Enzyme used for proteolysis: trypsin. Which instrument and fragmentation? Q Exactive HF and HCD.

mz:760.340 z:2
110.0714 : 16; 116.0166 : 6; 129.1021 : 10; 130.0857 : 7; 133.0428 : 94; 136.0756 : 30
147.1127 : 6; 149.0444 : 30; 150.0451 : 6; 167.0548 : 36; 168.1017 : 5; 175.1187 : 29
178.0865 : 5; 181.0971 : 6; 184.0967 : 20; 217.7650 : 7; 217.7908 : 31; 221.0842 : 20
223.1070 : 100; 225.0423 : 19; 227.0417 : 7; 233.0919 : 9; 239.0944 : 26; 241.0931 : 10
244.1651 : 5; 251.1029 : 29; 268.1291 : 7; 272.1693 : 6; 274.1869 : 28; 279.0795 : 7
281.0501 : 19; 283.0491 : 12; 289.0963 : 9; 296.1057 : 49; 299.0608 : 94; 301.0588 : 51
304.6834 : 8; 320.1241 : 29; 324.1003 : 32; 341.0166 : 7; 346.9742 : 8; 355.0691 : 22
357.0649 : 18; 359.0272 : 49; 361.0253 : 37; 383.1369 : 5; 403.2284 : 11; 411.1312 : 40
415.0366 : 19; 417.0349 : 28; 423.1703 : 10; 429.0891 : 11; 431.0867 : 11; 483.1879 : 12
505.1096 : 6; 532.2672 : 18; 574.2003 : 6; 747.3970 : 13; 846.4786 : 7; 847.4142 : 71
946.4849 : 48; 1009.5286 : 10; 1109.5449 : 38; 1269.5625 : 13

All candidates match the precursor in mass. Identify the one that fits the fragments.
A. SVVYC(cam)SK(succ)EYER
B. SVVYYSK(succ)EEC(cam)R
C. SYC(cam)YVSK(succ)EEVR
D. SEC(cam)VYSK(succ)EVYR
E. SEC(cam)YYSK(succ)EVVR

C

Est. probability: 99%
Fragment assignments: 133.04 [Imm-C(cam)], 136.08 [Imm-Y], 175.12 [y1], 223.11 [a2], 233.09 [b2-H2O], 251.10 [b2], 274.19 [y2], 383.14 [a3], 403.23 [y3], 411.13 [b3], 423.17 [internal C(cam)YV], 532.27 [y4], 574.20 [b4], 847.41 [y6], 946.48 [y7], 1109.54 [y8], 1269.56 [y9]